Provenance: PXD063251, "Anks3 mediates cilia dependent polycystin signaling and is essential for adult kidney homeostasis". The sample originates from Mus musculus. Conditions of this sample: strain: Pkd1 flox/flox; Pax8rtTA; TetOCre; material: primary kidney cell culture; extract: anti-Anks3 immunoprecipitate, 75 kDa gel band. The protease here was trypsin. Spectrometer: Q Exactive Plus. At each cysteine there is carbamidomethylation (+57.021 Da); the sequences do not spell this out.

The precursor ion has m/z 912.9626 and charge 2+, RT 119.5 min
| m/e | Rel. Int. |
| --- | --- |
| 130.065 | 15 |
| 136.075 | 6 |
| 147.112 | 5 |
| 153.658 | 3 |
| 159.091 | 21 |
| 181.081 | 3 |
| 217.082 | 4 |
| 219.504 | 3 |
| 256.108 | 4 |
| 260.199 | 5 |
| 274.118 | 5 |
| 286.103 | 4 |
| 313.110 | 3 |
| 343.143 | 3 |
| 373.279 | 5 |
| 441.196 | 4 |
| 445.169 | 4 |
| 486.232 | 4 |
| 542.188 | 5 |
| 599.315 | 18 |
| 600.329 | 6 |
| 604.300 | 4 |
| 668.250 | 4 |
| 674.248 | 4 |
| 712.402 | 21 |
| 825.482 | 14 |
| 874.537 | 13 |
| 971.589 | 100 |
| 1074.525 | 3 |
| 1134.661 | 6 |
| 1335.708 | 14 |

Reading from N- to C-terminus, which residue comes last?
Lysine (K).

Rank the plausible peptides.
{"WSSESNYPPQYLILK": 0.99}

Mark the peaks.
136.08 [imm(Y)]; 147.11 [y1]; 159.09 [imm(W)]; 217.08 [internal-SE]; 256.11 [b2-H2O]; 260.20 [y2]; 274.12 [b2]; 343.14 [b3-H2O]; 373.28 [y3]; 486.23 [internal-YPPQ]; 599.32 [internal-PPQYL]; 712.40 [internal-PPQYLI]; 874.54 [y7]; 971.59 [y8]; 1134.66 [y9]

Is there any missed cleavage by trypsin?
None were missed.

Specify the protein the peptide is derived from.
Muskelin (Mkln1, O89050), residues 47 to 61.

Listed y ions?
y1, y2, y3, y7, y8 and y9.